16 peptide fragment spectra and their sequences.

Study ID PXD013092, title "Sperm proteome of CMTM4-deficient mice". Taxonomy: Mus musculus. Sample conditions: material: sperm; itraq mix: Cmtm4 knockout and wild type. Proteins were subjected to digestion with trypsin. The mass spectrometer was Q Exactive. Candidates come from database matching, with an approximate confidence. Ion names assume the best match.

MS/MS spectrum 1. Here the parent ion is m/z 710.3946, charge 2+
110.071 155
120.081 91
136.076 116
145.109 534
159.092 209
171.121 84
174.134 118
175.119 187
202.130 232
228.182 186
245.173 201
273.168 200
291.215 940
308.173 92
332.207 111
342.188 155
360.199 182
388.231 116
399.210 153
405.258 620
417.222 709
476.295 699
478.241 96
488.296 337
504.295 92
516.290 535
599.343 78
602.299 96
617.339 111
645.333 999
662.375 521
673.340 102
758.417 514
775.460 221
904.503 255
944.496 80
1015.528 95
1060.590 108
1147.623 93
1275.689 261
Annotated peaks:
y1 +K(itraq4)	291.215
y2 +N	405.258
y3 +A	476.295
y4 +W	662.375
y5 +L	775.460
y5++	388.231
y6 +E	904.503
y8 +GV	1060.590
y9 +S	1147.623
b1 +(itraq4)-G	202.130
b2 +A	273.168
b3 +S	360.199
b4 +G	417.222
b5 +V	516.290
b6 +E	645.333
b7 +L	758.417
b8 +W	944.496
b9 +A	1015.528
b3-H2O	342.188
b4-H2O	399.210
a1	174.134
a2	245.173
a3	332.207
a5	488.296
a6	617.339
imm W	159.092
tag ion	145.109
Potential peptides:
* (itraq4)-GASGVELWANK(itraq4) - confident
Protein match: Inositol polyphosphate 1-phosphatase (Inpp1, P49442)
Order not shown by the fragments: none

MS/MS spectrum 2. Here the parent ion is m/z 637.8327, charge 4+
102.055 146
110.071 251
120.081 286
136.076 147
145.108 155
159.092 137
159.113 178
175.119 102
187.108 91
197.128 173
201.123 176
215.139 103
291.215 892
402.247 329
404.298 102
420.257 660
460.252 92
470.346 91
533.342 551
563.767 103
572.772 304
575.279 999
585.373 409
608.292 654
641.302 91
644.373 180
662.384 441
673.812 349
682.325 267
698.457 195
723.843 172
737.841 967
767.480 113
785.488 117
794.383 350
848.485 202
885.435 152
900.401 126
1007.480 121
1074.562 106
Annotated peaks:
y1 +K(itraq4)	291.215
y2 +E	420.257
y3 +I	533.342
y4 +E	662.384
y6 +SV	848.485
b3 +(itraq4)-DSL	460.252
b4 +D	575.279
b8	1007.480
b9++ +H	572.772
b10++ +A	608.292
b11++ +M	673.812
b12++ +Q	737.841
b13++ +L	794.383
y2-H2O	402.247
y4-H2O	644.373
b9-H2O++	563.767
b15-H2O++	885.435
internal SV-CO	159.113
internal SV	187.108
internal SL	201.123
internal PSFTHA	641.302
imm E	102.055
imm H	110.071
imm F	120.081
tag ion	145.108
Potential peptides:
* (itraq4)-DSLDPSFTHAMQLLSVEIEK(itraq4) - confident
Protein match: KH domain-containing, RNA-binding, signal transduction-associated protein 1 (Khdrbs1, Q60749)
Order not shown by the fragments: D1-L3, P5-T8, S15-V16

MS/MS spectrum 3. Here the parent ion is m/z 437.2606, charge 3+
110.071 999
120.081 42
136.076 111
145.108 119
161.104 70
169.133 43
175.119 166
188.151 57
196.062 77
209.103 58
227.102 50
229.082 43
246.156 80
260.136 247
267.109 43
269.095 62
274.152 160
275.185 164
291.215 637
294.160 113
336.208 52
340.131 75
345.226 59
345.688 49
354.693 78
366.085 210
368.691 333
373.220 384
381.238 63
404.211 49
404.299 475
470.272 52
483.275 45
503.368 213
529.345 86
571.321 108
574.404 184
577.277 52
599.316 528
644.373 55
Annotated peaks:
y1 +K(itraq4)	291.215
y2 +L	404.299
y3 +V	503.368
y4 +A	574.404
b1 +(itraq4)-D	260.136
b2 +L	373.220
b3 +P	470.272
b4 +E	599.316
b5++ +H	368.691
b6++ +A	404.211
a2	345.226
a4	571.321
internal HA	209.103
internal PE	227.102
internal EH	267.109
imm H	110.071
tag ion	145.108
Potential peptides:
* (itraq4)-DLPEHAVLK(itraq4) - confident
Protein match: Heterogeneous nuclear ribonucleoprotein U (Hnrnpu, Q8VEK3)
Order not shown by the fragments: none

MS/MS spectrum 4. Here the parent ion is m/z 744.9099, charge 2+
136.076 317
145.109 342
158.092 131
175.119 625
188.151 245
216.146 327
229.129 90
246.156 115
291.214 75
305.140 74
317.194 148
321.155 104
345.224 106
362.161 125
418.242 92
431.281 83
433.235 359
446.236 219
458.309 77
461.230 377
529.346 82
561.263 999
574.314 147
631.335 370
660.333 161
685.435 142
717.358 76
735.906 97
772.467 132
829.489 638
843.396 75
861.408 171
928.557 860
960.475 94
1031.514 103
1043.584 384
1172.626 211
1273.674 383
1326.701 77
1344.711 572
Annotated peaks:
y1 +R	175.119
y2 +A	246.156
y3 +V	345.224
y4 +L	458.309
y5 +A	529.346
y7 +GV	685.435
y8 +S	772.467
y9 +G	829.489
y10 +V	928.557
y11 +D	1043.584
y12 +E	1172.626
y13 +T	1273.674
b1 +(itraq4)-A	216.146
b2 +T	317.194
b3 +E	446.236
b4 +D	561.263
b5 +V	660.333
b6 +G	717.358
b8 +SG	861.408
b9 +V	960.475
b10 +A	1031.514
y1-NH3	158.092
y2-NH3	229.129
b8-H2O	843.396
a1	188.151
a3	418.242
precursor-H2O++	735.906
tag ion	145.109
Potential peptides:
* (itraq4)-ATEDVGSGVALVAR - confident
Protein match: N-acetylglucosamine-6-phosphate deacetylase (Amdhd2, Q8JZV7)
Order not shown by the fragments: none

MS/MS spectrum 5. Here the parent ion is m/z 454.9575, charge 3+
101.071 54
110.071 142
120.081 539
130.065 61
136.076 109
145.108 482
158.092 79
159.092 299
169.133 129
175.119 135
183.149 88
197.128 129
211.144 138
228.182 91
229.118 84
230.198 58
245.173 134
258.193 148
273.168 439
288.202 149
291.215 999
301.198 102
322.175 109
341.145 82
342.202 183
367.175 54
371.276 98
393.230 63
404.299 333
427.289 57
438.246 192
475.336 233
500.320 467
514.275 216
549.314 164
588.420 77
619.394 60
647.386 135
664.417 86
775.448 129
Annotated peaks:
y1 +K(itraq4)	291.215
y2 +L	404.299
y3 +A	475.336
y4 +L	588.420
b1 +(itraq4)-L	258.193
b2 +L	371.276
b3 +E	500.320
b4 +F	647.386
b5 +Q	775.448
a1	230.198
a4	619.394
imm Q	101.071
imm F	120.081
tag ion	145.108
Potential peptides:
* (itraq4)-LLEFQLALK(itraq4) - confident
Protein match: Stress-induced-phosphoprotein 1 (Stip1, Q60864)
Order not shown by the fragments: none

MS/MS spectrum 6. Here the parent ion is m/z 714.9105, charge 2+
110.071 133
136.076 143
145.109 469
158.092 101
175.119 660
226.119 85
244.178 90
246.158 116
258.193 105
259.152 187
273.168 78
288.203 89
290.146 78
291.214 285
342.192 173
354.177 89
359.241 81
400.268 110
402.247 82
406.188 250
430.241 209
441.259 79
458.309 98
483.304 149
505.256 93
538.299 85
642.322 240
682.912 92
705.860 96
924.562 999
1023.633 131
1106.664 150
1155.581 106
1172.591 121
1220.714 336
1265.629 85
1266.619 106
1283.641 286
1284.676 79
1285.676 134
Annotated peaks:
y1 +R	175.119
y2 +I	288.203
y8	924.562
y9 +V	1023.633
b1 +(itraq4)-N	259.152
b2 +M(ox)	406.188
b3 +V	505.256
y1-NH3	158.092
y10-CH4SO	1106.664
b2-CH4SO	342.192
b3-CH4SO	441.259
precursor-CH4SO++	682.912
internal PQQ	354.177
internal PQQAL	538.299
tag ion	145.109
Potential peptides:
* (itraq4)-NM(ox)VPQQALVIR - confident
Order not shown by the fragments: P4-V9

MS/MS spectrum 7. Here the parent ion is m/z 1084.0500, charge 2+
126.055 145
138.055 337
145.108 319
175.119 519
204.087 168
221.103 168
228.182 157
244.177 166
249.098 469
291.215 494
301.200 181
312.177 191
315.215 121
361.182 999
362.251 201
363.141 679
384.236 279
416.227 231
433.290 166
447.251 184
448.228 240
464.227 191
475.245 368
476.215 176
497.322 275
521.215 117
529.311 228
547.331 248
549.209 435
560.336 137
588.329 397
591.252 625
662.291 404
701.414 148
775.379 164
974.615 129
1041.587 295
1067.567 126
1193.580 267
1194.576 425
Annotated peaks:
y1 +K(itraq4)	291.215
b3 +(itraq4)-DC(cam)E	549.209
b4 +L	662.291
b5 +L	775.379
a3	521.215
tag ion	145.108
Potential peptides:
* (itraq4)-DC(cam)ELLLQEC(cam)IQQTTK(itraq4) - probable
Protein match: SEC14-like protein 2 (Sec14l2, Q99J08)
Order not shown by the fragments: D1-E3, L6-T14

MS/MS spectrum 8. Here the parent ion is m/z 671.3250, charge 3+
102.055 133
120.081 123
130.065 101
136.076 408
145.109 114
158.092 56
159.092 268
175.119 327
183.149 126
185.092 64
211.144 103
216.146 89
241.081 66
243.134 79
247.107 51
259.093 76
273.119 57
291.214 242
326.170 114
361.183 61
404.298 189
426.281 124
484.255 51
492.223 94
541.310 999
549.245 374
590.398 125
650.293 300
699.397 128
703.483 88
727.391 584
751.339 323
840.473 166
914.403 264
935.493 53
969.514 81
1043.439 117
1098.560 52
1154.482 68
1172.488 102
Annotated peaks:
y1 +R	175.119
y3 +AD	361.183
y4 +M	492.223
y5 +G	549.245
y6 +T	650.293
y7 +T	751.339
y8 +Y	914.403
y9 +E	1043.439
y10 +E	1172.488
b1 +(itraq4)-A	216.146
b3 +PI	426.281
b4 +D	541.310
b5 +W	727.391
b6 +I	840.473
b7 +E	969.514
b8 +E	1098.560
y1-NH3	158.092
y2-NH3	273.119
y10-H2O	1154.482
a5	699.397
internal PI-CO	183.149
internal PI	211.144
internal EE-H2O	241.081
internal IE	243.134
internal EE	259.093
internal PID	326.170
imm E	102.055
imm Y	136.076
imm W	159.092
tag ion	145.109
Potential peptides:
* (itraq4)-APIDWIEEYTTGMADR - confident
Protein match: Alpha-1,3/1,6-mannosyltransferase ALG2 (Alg2, Q9DBE8)
Order not shown by the fragments: P2-I3, A14-D15

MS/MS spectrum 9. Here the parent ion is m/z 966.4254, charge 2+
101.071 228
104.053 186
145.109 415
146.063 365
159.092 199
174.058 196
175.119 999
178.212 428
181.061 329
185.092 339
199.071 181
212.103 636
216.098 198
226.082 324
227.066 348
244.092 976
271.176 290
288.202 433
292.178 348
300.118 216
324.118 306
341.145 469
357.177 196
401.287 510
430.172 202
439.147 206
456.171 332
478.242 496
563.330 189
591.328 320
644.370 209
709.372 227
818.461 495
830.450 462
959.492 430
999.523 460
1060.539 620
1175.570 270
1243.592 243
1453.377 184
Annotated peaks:
y1 +R	175.119
y2 +L	288.202
y3 +I	401.287
y5 +NE	644.370
y6 +W	830.450
y7 +E	959.492
y8 +T	1060.539
y9 +D	1175.570
b1 +(ac)-M	174.058
y2-NH3	271.176
a1	146.063
internal QDP	341.145
internal NEI	357.177
internal EWN	430.172
internal DPNE	456.171
imm Q	101.071
imm M	104.053
imm W	159.092
Potential peptides:
* (ac)-MQDPNEDTEWNEILR - confident
Protein match: Phosducin-like protein 2 (Pdcl2, Q78Y63)
Order not shown by the fragments: Q2-E6, N11-E12

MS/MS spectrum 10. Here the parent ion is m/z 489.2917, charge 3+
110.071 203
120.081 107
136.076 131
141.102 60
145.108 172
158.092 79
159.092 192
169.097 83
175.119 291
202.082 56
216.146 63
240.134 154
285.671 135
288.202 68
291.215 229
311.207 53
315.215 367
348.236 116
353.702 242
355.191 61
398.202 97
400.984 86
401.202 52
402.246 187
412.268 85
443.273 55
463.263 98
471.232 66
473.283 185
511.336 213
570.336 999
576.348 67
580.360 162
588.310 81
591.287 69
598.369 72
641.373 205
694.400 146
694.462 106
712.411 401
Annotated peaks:
y1 +R	175.119
y4 +AVG	402.246
y5 +A	473.283
y6 +P	570.336
y6++	285.671
y7 +A	641.373
b1 +(itraq4)-A	216.146
b2 +V	315.215
b3 +P	412.268
b4 +V	511.336
b5 +S	598.369
b6 +N	712.411
y1-NH3	158.092
b5-H2O	580.360
b6-H2O	694.400
internal AP-CO	141.102
internal AP	169.097
internal SN	202.082
internal APA	240.134
internal PVSN	398.202
tag ion	145.108
Potential peptides:
* (itraq4)-AVPVSNIAPAAVGR - confident
Protein match: Pyridoxal-dependent decarboxylase domain-containing protein 1 (Pdxdc1, Q99K01)
Order not shown by the fragments: A11-G13

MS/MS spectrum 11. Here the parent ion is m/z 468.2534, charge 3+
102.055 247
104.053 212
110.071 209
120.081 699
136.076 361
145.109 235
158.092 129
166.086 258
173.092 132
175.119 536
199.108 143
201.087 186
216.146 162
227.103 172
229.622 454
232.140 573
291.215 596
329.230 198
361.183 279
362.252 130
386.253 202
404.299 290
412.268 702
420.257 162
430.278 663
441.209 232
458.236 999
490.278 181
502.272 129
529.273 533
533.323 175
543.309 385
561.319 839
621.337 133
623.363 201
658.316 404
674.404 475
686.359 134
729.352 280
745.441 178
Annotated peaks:
y1 +R	175.119
y2 +G	232.140
y3 +E	361.183
y4 +P	458.236
y4++	229.622
y5 +A	529.273
y6 +E	658.316
y7 +A	729.352
b1 +(itraq4)-A	216.146
b2 +L	329.230
b3 +T	430.278
b4 +M	561.319
b5 +L	674.404
b6 +A	745.441
y1-NH3	158.092
y4-NH3	441.209
b3-H2O	412.268
b4-H2O	543.309
a4	533.323
internal AE-CO	173.092
internal PE-CO	199.108
internal AE	201.087
internal PE	227.103
imm E	102.055
imm M	104.053
tag ion	145.109
Potential peptides:
* (itraq4)-ALTMLAEAPEGR - confident
Protein match: Radial spoke head 14 homolog (Rsph14, Q9D3W1)
Order not shown by the fragments: none

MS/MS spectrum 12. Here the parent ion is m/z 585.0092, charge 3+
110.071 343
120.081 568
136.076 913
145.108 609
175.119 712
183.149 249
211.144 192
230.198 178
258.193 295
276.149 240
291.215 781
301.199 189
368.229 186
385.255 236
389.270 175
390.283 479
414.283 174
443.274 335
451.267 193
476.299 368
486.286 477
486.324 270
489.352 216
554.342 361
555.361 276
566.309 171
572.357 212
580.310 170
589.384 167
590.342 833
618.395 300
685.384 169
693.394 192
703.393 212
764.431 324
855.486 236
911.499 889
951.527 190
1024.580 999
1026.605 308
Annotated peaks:
y1 +K(itraq4)	291.215
y2 +V	390.283
y3 +V	489.352
y4 +E	618.395
b3 +(itraq4)-QGI	443.274
b4 +F	590.342
b7-H2O	855.486
imm F	120.081
imm Y	136.076
tag ion	145.108
Potential peptides:
* (itraq4)-QGIFPVSYVEVVK(itraq4) - confident
Protein match: Sorbin and SH3 domain-containing protein 2 (Sorbs2, Q3UTJ2)
Order not shown by the fragments: Q1-I3, P5-V9

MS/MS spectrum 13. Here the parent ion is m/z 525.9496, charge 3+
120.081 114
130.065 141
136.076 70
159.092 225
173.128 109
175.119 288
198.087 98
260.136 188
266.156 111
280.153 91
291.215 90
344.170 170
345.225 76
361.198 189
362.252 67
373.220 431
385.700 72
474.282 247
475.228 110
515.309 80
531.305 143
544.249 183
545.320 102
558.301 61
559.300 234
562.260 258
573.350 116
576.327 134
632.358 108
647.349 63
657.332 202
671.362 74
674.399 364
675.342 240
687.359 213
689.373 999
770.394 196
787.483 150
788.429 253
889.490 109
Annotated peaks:
y1 +R	175.119
y2 +W	361.198
y3 +L	474.282
y4 +A	545.320
y5 +S	632.358
y6 +G	689.373
y8 +TV	889.490
b1 +(itraq4)-D	260.136
b2 +I	373.220
b3 +W	559.300
b4 +Q	687.359
y2-NH3	344.170
y6-H2O	671.362
b5-H2O	770.394
a2	345.225
a3	531.305
precursor++	788.429
imm W	159.092
Potential peptides:
* (itraq4)-DIWQTVGSALWR - confident
Protein match: MKIAA0225 protein (Nup205, Q6ZQG1)
Order not shown by the fragments: T5-V6

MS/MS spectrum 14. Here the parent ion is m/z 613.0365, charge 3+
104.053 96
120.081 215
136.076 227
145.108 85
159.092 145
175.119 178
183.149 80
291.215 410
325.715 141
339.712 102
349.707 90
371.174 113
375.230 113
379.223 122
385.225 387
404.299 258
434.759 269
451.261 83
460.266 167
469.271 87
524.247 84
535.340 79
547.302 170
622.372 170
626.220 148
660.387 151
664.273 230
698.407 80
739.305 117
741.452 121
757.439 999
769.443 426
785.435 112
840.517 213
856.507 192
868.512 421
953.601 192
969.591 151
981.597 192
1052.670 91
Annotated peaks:
y1 +R	175.119
y4 +C(cam)LV	547.302
y5 +L	660.387
y6 +P	757.439
y6++	379.223
y7 +V	856.507
y8 +L	969.591
b6	698.407
b6++	349.707
b7 +A	769.443
b7++	385.225
b8 +V	868.512
b8++	434.759
b9 +L	981.597
a7	741.452
a8	840.517
a9	953.601
internal PLC(cam)	371.174
tag ion	145.108
Potential peptides:
* (itraq4)-SRPAAAAVLVPLC(cam)LVR - confident
Protein match: Mitochondrial coenzyme A diphosphatase NUDT8 (Nudt8, Q9CR24)
Order not shown by the fragments: S1-A6, C13-V15

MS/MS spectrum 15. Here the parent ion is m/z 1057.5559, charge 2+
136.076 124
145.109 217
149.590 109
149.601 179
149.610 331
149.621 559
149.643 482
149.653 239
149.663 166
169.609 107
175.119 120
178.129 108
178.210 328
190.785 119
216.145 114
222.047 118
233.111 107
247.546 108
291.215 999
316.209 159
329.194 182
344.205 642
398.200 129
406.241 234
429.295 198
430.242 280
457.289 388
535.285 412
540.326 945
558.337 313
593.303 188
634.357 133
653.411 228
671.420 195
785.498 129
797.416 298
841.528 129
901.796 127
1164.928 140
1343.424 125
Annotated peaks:
y1 +K(itraq4)	291.215
y2 +D	406.241
y3 +E	535.285
y4 +V	634.357
y5 +Y	797.416
b1 +(itraq4)-A	216.145
b2 +Q	344.205
b3 +L	457.289
b4 +T	558.337
b5 +L	671.420
b7 +LG	841.528
b4-H2O	540.326
b5-H2O	653.411
a2	316.209
a3	429.295
imm Y	136.076
tag ion	145.109
Potential peptides:
* (itraq4)-AQLTLLGTEMDYVEDK(itraq4) - probable
Order not shown by the fragments: L6-G7, T8-D11

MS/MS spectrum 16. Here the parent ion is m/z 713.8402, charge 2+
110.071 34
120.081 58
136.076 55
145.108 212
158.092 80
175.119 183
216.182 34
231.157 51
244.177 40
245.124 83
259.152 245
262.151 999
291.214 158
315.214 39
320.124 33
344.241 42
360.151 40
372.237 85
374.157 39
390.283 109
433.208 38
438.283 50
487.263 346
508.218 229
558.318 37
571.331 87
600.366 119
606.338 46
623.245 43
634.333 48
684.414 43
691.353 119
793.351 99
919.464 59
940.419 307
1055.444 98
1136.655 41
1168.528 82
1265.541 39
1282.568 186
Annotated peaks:
y1 +R	175.119
y2 +S	262.151
y4 +MD	508.218
y5 +D	623.245
y7 +GI	793.351
y8 +F	940.419
y9 +D	1055.444
y10 +L	1168.528
b1 +(itraq4)-N	259.152
b2 +L	372.237
b3 +D	487.263
b4 +F	634.333
b5 +G	691.353
b7 +ID	919.464
y1-NH3	158.092
y2-NH3	245.124
y3-NH3	360.151
a1	231.157
a2	344.241
a4	606.338
internal DFG	320.124
internal LDFG	433.208
imm F	120.081
tag ion	145.108
Potential peptides:
* (itraq4)-NLDFGIDMDSR - confident
Protein match: ATP-binding cassette sub-family F member 1 (Abcf1, Q6P542)
Order not shown by the fragments: M8-D9